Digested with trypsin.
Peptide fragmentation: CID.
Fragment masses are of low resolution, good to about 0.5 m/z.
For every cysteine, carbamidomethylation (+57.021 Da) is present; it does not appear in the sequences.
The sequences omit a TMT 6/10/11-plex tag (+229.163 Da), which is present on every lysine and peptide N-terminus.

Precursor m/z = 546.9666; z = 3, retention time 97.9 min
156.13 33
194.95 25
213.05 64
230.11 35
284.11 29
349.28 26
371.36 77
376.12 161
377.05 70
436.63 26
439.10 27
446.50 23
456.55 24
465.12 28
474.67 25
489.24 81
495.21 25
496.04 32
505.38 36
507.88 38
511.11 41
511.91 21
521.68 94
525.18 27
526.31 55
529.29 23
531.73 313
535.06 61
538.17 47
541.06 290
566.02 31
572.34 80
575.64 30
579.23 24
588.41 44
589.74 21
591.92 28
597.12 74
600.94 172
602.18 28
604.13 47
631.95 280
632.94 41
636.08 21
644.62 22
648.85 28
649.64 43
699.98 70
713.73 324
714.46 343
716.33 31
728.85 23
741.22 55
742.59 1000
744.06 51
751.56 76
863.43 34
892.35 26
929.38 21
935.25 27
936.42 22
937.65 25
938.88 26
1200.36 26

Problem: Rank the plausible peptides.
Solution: RILEMGITGPEGH
Assignment confidence: high, 99%

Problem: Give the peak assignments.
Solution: 156.13 y1, 213.05 y2, 439.10 y4, 496.04 y5, 597.12 y6, 929.38 b6, 521.68 b7++, 572.34 b8++, 600.94 b9++, 713.73 b11++, 742.59 b12++, 194.95 y2-H2O, 541.06 precursor-H2O+++